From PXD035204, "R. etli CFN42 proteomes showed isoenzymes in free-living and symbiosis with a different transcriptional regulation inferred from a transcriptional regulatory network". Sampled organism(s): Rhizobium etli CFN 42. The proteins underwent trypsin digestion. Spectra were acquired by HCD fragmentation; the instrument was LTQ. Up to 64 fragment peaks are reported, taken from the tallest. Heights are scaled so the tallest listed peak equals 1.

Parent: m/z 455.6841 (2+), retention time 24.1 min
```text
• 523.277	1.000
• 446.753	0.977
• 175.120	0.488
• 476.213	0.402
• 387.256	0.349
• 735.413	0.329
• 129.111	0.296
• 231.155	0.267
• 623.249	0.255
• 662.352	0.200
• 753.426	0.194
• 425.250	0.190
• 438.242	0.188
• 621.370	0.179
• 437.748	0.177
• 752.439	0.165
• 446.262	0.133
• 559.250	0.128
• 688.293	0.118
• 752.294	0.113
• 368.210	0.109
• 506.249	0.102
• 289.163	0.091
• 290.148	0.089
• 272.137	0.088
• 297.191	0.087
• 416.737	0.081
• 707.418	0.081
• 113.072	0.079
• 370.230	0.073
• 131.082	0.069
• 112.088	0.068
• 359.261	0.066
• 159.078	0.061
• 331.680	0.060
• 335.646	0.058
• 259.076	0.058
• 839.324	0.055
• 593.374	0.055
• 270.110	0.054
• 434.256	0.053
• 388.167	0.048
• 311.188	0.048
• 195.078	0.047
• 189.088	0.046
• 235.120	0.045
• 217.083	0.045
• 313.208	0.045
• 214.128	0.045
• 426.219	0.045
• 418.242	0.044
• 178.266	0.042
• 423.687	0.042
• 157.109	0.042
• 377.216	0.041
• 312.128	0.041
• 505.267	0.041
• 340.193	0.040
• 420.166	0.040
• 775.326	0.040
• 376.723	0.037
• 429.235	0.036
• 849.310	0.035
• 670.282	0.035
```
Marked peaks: [(175.120, "y1 +R"), (290.148, "y2 +D"), (476.213, "y4 +GE"), (623.249, "y5 +M(ox)"), (312.128, "y5++"), (752.294, "y6 +E"), (839.324, "y7 +S"), (420.166, "y7++"), (159.078, "b2 +AS"), (157.109, "y1-H2O"), (272.137, "y2-H2O"), (559.250, "y5-CH4SO"), (688.293, "y6-CH4SO"), (775.326, "y7-CH4SO"), (388.167, "y7-CH4SO++"), (270.110, "b3-H2O"), (131.082, "a2"), (423.687, "parent-CH4SO++"), (112.088, "immonium R-NH3")]
Putative peptide: ASEM(ox)GEDR
Reliability: 99%
Modified residues: oxidation on M4 | Precursor mass error: +4.2 ppm | Share of listed intensity explained: 26% | Bonds covered: 6 of 7